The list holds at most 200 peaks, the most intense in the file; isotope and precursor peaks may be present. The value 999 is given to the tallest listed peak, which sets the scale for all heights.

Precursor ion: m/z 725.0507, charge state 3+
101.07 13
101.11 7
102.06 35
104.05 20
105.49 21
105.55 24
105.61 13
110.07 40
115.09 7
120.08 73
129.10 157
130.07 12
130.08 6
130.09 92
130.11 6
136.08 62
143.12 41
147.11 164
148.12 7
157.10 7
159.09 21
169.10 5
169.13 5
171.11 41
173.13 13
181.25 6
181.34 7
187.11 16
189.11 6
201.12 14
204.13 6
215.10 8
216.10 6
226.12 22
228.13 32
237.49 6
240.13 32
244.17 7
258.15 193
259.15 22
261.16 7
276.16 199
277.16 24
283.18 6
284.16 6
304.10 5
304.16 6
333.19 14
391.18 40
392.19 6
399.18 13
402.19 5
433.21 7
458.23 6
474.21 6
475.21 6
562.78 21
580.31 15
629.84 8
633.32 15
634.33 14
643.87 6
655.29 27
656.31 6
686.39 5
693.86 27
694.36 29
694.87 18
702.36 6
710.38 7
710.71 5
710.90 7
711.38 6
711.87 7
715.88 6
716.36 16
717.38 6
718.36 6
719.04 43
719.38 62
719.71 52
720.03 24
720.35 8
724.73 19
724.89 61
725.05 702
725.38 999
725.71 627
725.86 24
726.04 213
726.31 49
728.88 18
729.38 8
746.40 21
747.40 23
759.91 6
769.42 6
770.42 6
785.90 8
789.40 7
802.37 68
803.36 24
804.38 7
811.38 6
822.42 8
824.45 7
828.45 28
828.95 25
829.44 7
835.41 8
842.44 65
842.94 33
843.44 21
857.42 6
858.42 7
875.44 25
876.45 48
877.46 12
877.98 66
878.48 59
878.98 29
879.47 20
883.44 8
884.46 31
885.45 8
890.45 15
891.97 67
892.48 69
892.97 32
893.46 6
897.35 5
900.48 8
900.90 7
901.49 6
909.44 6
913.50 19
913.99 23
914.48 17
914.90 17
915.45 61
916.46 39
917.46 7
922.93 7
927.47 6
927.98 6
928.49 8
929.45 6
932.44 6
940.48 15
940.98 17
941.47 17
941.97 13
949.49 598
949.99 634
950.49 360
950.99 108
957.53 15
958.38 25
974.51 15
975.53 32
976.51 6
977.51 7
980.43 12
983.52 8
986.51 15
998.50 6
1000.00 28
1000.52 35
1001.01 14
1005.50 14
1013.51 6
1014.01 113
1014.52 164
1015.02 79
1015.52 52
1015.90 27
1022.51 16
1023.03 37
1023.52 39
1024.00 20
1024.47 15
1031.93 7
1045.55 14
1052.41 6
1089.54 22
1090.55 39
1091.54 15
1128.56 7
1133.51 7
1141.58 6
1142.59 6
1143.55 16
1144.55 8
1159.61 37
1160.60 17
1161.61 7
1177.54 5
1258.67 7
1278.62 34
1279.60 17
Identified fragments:
ion	m/z
y1 +K	147.11
y2 +E	276.16
y3 +D	391.18
y7	717.38
y10 +TAR	1045.55
y11 +N	1159.61
y11++	580.31
y12 +V	1258.67
y12++	629.84
y13++ +L	686.39
y14++ +F	759.91
b3 +[-17.0265]-QMR	399.18
b6 +QGA	655.29
b7 +F	802.37
b8 +L	915.45
b8++	458.23
b9 +V	1014.52
b10 +N	1128.56
b13++ +TAR	728.88
b15++ +GG	785.90
b16++ +L	842.44
b17++ +V	891.97
b18++ +D	949.49
b19++ +E	1014.01
y1-H2O	129.10
y1-NH3	130.09
y2-H2O	258.15
y2-NH3++	130.07
y9-NH3	927.47
y11-H2O	1141.58
y17-NH3++	879.47
y18-NH3++	957.53
y19-NH3++	1023.03
b18-H2O++	940.48
b19-NH3++	1005.50
p-H2O+++	719.04
p+++	725.05
internal GL-CO	143.12
internal GL	171.11
internal VD-CO	187.11
internal VD	215.10
internal NT	216.10
internal GGL	228.13
Imm-Q	101.07
Imm-K	101.11
Imm-E	102.06
Imm-M	104.05
Imm-F	120.08
y1 isotope	148.12
y2-H2O isotope	259.15
y2 isotope	277.16
y3 isotope	392.19
p-H2O+++ isotope	719.38
p-H2O+++ 2nd isotope	719.71
p+++ isotope	725.38
p+++ 2nd isotope	725.71
b13++ isotope	729.38
b7 isotope	803.36
b16++ isotope	842.94
b16++ 2nd isotope	843.44
b17++ isotope	892.48
b8 isotope	916.46
b8 2nd isotope	917.46
b18-H2O++ isotope	940.98
b18-H2O++ 2nd isotope	941.47
b18-H2O++ 3rd isotope	941.97
b18++ isotope	949.99
b18++ 2nd isotope	950.49
b18++ 3rd isotope	950.99
b9 isotope	1015.52
y11-H2O isotope	1142.59
Best hit: [-17.0265]-QMRQGAFLVNTARGGLVDEK
Confidence: high
Modified residues: cyclisation to pyroglutamate on the N-terminus; Precursor mass error: +8.9 ppm; Share of listed intensity explained: 74%; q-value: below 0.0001; From protein: C-terminal-binding protein 1 (Ctbp1, O88712); Protein's organism: Mus musculus; Observed mass: 2172.130 Da; Order taken from the database: Q1-R3, Q4-A6, T11-R13

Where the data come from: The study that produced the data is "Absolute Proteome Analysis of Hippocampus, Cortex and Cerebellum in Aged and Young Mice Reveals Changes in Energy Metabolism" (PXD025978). Species of origin: Mus musculus. Conditions of this sample: strain: C57BL/10J; extract: SDS lysate, MED FASP LysC and trypsin digest. The proteins underwent trypsin digestion. Data were collected with HCD fragmentation on Q Exactive HF.